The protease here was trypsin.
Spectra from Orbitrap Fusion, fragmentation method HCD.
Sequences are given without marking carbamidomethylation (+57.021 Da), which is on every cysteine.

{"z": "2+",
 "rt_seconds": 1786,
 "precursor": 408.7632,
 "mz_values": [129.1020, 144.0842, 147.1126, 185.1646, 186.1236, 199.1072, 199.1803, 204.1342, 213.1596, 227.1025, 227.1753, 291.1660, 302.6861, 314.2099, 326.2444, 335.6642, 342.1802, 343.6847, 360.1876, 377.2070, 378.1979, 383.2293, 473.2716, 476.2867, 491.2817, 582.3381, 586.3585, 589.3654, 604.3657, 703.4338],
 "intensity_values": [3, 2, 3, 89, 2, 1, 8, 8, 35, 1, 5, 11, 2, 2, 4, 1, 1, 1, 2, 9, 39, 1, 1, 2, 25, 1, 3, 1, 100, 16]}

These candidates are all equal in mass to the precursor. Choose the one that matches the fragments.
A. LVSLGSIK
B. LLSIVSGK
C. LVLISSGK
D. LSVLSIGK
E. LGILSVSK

Best fit: C
Matches among the b and y ions: 5 for A, 6 for B, 10 for C, 3 for D and 2 for E.

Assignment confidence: very high
Annotation:
m/z 147.1126: y1 +K
m/z 204.1342: y2 +G
m/z 291.1660: y3 +S
m/z 378.1979: y4 +S
m/z 491.2817: y5 +I
m/z 604.3657: y6 +L
m/z 302.6861: y6++
m/z 703.4338: y7 +V
m/z 213.1596: b2 +LV
m/z 326.2444: b3 +L
m/z 129.1020: y1-H2O
m/z 186.1236: y2-H2O
m/z 360.1876: y4-H2O
m/z 473.2716: y5-H2O
m/z 586.3585: y6-H2O
m/z 185.1646: a2
m/z 199.1803: int. LI-CO
m/z 227.1753: int. LI
m/z 314.2099: int. LIS